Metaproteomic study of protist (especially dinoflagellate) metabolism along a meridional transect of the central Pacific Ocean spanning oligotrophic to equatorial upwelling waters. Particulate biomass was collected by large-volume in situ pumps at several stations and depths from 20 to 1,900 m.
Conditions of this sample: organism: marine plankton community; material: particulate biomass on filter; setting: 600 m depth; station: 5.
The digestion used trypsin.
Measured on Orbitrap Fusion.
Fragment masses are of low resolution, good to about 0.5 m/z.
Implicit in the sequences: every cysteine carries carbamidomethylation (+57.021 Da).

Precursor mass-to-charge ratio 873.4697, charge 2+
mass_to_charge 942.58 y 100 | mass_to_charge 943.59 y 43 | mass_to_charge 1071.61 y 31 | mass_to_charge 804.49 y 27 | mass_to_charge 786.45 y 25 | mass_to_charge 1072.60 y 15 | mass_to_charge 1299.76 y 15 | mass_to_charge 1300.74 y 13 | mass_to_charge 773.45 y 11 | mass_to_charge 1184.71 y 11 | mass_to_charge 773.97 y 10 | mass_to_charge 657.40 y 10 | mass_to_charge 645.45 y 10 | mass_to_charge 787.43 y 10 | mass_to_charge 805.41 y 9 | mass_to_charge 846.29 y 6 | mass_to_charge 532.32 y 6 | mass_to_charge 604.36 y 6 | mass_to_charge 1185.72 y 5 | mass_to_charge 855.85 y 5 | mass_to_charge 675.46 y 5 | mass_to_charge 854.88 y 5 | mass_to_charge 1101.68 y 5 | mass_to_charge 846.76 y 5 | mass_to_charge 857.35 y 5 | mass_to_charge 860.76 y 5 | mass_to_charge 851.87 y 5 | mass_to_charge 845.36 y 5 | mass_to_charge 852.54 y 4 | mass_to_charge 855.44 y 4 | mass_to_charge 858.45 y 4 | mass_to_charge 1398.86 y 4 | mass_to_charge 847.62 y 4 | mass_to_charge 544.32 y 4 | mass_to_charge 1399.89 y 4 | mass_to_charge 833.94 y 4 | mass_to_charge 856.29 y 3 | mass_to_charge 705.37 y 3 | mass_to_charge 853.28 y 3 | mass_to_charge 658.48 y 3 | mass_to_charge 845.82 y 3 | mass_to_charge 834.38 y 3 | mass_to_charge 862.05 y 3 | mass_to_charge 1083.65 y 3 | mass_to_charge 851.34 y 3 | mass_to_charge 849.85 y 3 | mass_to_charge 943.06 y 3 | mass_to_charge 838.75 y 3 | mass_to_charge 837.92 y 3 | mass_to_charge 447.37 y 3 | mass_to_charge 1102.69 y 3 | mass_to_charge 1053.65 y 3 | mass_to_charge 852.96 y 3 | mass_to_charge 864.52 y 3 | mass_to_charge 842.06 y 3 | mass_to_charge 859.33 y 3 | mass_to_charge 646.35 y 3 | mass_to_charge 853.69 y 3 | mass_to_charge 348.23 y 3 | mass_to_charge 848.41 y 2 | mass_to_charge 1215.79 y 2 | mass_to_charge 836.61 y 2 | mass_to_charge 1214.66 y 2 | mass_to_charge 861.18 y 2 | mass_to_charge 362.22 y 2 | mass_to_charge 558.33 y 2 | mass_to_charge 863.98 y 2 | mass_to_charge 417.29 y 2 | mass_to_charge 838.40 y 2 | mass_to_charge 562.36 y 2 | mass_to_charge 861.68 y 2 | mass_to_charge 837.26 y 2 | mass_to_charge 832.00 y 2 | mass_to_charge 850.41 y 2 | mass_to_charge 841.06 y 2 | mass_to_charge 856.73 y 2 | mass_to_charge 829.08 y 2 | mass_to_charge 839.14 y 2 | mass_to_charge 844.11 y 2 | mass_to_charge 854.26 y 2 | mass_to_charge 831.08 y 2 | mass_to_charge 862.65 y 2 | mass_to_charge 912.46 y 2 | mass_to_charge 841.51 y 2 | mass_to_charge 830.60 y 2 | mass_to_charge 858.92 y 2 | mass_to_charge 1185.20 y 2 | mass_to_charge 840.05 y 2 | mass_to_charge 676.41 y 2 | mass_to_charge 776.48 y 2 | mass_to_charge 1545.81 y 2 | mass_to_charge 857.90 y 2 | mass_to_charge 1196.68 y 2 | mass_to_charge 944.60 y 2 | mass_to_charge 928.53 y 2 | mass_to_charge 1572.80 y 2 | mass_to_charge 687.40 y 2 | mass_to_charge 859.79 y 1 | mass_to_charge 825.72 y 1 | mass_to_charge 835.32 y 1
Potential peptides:
  SVFLDLEPTVIDEIR (0.99)
Elemental formula: C79H128N18O26 | Mass error: +0.1 ppm | Cleavages seen: 7 of 14 | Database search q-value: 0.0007 | Precursor neutral mass: 1744.925 Da | Stretches of unproven order: S1-L4, P8-V10, E13-R15
Explained peaks: {"y(3)": 417.29, "y(4)": 532.32, "y(5)": 645.45, "y(8)": 942.58, "y(9)": 1071.61, "y(10)": 1184.71, "y(11)": 1299.76, "b(4)": 447.37, "b(5)": 562.36, "b(6)": 675.46, "b(7)": 804.49, "b(10)": 1101.68, "b(11)": 1214.66, "y(9)-H2O": 1053.65, "b(5)-H2O": 544.32, "b(6)-H2O": 657.40, "b(7)-H2O": 786.45, "b(10)-H2O": 1083.65, "b(11)-H2O": 1196.68, "precursor-H2O^2+": 864.52, "y(5) 13C": 646.35, "b(6)-H2O 13C": 658.48, "b(6) 13C": 676.41, "b(7)-H2O 13C": 787.43, "b(7) 13C": 805.41, "y(9) 13C": 1072.60, "b(10) 13C": 1102.69, "y(11) 13C": 1300.74}